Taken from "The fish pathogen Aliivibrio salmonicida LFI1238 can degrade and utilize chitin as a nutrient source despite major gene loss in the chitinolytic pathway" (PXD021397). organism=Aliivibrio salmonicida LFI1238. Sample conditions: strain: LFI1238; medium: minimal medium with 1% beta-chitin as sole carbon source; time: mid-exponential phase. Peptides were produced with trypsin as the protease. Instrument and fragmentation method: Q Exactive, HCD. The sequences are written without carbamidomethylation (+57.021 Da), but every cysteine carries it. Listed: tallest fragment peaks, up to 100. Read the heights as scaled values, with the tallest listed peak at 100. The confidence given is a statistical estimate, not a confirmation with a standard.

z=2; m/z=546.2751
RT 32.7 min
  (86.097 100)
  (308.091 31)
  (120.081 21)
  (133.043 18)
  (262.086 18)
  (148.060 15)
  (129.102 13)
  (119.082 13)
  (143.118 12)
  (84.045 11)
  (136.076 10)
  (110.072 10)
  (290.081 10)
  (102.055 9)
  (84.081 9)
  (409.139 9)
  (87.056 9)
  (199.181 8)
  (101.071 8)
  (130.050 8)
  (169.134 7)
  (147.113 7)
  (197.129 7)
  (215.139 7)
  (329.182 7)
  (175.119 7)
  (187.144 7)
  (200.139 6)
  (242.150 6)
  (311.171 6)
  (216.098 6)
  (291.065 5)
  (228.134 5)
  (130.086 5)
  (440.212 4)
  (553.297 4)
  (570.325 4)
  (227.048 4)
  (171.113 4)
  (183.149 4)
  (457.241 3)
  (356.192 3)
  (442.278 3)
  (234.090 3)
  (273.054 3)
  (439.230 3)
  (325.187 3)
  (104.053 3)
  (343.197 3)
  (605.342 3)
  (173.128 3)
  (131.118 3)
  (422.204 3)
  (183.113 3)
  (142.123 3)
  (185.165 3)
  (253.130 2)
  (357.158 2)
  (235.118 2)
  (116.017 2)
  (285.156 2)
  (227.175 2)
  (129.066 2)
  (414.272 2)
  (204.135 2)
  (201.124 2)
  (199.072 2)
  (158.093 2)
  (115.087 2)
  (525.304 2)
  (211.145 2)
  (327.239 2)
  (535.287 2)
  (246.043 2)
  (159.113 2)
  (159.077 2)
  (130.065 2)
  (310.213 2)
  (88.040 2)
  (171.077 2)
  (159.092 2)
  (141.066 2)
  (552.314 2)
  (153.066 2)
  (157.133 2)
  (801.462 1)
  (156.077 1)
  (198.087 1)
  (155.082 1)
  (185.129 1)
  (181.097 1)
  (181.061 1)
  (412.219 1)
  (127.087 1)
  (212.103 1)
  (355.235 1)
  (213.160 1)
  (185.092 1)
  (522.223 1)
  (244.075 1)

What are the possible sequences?
ITNIGAITCE
Reliability: 0.99
Alternative assignments: none found

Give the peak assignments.
86.10: imm L/I
308.09: y2
133.04: imm C(cam)
148.06: y1
84.05: imm E-18
290.08: y2-18
102.06: imm E
409.14: y3
87.06: imm N
130.05: y1-18
197.13: b2-18
215.14: b2
329.18: b3
187.14: a2
242.15: internal IGA
311.17: b3-18
553.30: b6-17
570.33: b6
356.19: internal NIGA
343.20: internal GAIT
285.16: internal NIG
552.31: b6-18
355.24: internal IGAI
522.22: y4

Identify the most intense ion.
m/z 86.097: imm L/I, the immonium ion of leucine or isoleucine.